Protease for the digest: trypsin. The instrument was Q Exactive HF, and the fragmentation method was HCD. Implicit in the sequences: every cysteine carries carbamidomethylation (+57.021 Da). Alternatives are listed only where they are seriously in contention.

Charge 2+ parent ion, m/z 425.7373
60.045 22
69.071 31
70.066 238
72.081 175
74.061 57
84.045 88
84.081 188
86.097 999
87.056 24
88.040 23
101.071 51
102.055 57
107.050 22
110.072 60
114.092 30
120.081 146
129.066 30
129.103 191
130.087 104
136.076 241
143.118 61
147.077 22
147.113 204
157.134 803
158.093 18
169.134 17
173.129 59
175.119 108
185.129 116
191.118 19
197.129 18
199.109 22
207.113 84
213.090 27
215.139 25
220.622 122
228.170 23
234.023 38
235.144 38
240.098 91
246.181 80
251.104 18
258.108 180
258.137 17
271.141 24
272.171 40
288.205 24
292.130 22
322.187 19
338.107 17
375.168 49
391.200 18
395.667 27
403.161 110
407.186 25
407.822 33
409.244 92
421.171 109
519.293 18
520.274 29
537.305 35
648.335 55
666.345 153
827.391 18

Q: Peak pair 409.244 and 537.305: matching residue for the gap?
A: It works out to 128.061, which fits glutamine (Q) (residue mass 128.059).

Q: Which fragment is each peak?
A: y1 = 147.113 | y2 = 246.181 | y3 = 409.244 | y4 = 537.305 | y5 = 666.345 | b2 = 185.129 | y1-H2O = 129.103 | y1-NH3 = 130.087 | y2-H2O = 228.170 | y4-H2O = 519.293 | y4-NH3 = 520.274 | y5-H2O = 648.335 | a2 = 157.134 | int. EQ-H2O = 240.098 | int. EQ = 258.108 | int. QY = 292.130 | int. QYV = 391.200 | int. EQY-H2O = 403.161 | int. EQY = 421.171 | imm. V = 72.081 | imm. E-H2O = 84.045 | imm. K-NH3 = 84.081 | imm. L/I = 86.097 | imm. Q = 101.071 | imm. E = 102.055 | imm. Y = 136.076

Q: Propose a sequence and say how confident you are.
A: AIEQYVK
Reliability: very strong, 99%